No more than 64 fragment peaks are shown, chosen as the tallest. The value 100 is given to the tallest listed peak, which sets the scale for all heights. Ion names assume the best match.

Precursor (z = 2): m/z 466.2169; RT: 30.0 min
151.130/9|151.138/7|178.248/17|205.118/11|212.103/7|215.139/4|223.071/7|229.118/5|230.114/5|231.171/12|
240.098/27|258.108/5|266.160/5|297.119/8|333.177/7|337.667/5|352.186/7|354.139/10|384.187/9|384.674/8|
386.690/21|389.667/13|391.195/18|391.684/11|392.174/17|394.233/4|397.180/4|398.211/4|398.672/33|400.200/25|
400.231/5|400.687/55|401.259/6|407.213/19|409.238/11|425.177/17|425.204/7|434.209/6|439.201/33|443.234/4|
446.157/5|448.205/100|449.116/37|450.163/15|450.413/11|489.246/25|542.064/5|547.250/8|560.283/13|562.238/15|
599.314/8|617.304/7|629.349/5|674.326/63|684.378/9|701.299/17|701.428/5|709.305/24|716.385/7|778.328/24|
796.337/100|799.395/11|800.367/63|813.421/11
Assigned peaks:
y2 +SV 205.118
y3 +F 352.186
y4 +H 489.246
y5 +A 560.283
y6 +G 617.304
y7 +G 674.326
y7++ 337.667
b2 +EQ 258.108
b2-H2O 240.098
b3-H2O 297.119
b4-H2O 354.139
b5-H2O 425.177
b6-H2O 562.238
b7-H2O 709.305
b8-H2O 796.337
b8-H2O++ 398.672
a2 230.114
Hits: {"EQGGAHFSV": "99%"}
PTMs: none | Calculated mass: 930.4195 Da | Error: -0.3 ppm | Share of listed intensity explained: 35% | Cleavages seen: 6 of 8 | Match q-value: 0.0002 | Protein match: X-ray repair cross-complementing protein 5 (XRCC5, P13010) | Protein's organism: Homo sapiens | Residues the ladder does not order: E1-Q2, S8-V9

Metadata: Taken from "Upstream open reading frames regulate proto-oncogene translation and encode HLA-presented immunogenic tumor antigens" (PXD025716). Organism: Homo sapiens. Sample details: material: CD34-enriched hematopoietic progenitor cells from mobilized blood; clinical group: benign (no hematological malignancy); extract: HLA class I peptides (W6/32 immunoaffinity); method: nano-LC-MS/MS, Orbitrap Fusion Lumos, CID, positive. Digestion: none; peptides measured without protease treatment. The peptide ions were fragmented by CID.